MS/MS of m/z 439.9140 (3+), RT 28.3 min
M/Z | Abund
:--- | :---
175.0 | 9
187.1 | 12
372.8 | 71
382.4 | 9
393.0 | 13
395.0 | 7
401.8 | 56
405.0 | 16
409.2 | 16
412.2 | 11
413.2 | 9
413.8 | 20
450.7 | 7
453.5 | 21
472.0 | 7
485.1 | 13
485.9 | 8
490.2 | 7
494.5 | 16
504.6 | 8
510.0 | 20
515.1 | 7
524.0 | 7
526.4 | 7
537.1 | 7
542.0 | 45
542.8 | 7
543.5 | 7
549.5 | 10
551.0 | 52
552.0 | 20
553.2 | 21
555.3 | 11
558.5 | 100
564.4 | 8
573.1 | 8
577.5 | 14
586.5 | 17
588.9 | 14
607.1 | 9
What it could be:
#1 DSPLH[+57.0215]RPLPTK	0.85
Error: +0.1 ppm
Intensity explained: 44%
Species: Drosophila melanogaster
Assigned peaks:
555.3	y5
453.5	y7++ +H[+57.0215]R
510.0	y8++ +L
558.5	y9++ +P
372.8	y9+++
401.8	y10+++ +S
607.1	b5
382.4	b6++ +R
586.5	b10++
175.0	a2

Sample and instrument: Source species: Drosophila melanogaster. Tandem affinity purification (protein G/streptavidin GSTAP tag, TEV cleavage) of dipeptide proteins from fly heads; trypsin digestion; C8 tip cleanup; nanoLC C18 90 min gradient; LTQ Orbitrap Velos top-15 DDA with CID; Mascot search. The sample: material: brain (adult neurons); genotype: elavGS-driven polyPR (90-100 repeats) with GSTAP tag; treatment: bait: polyPR; extract: tandem affinity purification (GSTAP). The protease used was trypsin. Spectra were recorded on LTQ Orbitrap Velos using CID fragmentation. MS2 resolution: low (0.5 m/z tolerance).